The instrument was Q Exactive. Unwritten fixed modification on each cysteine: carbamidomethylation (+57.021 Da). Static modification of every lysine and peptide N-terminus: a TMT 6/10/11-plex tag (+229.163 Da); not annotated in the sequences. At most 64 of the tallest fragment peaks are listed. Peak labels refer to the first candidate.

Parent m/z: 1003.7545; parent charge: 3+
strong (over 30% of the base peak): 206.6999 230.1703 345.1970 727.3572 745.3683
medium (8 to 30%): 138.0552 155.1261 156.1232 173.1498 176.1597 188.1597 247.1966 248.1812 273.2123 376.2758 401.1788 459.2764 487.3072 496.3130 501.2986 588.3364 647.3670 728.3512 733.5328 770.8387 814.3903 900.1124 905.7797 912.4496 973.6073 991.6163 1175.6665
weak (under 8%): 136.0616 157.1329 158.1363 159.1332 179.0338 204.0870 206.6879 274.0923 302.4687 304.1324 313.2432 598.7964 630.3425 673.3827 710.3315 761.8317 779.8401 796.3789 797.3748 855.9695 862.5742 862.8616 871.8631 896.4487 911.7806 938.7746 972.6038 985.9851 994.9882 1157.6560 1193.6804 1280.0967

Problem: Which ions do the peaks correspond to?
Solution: 230.1703 (cleaved tag) | 745.3683 (b_4) | 727.3572 (b_4-18) | 345.1970 (b_1) | 376.2758 (y_1) | 1175.6665 (y_6-98) | 814.3903 (b_5-98) | 973.6073 (y_4-18) | 991.6163 (y_4) | 496.3130 (y_4^2) | 728.3512 (b_4-18 isotope) | 501.2986 (b_2) | 733.5328 (y_2) | 487.3072 (y_4-18^2) | 588.3364 (y_6-98^2) | 401.1788 (internal-RED) | 862.5742 (y_3) | 630.3425 (b_3) | 598.7964 (b_8-98^2)

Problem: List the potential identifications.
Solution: DREDS[+79.9663]PERCS[+79.9663]DS[+79.9663]DEEKK, 0.99

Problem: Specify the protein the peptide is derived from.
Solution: Clathrin interactor 1 (CLINT1, Q14677), residues 223 to 239.

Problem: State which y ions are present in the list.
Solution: y1, y2, y3 and y4.

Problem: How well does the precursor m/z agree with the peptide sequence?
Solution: Taking 1003.7567 as the calculated m/z, the error equals -2.1 ppm.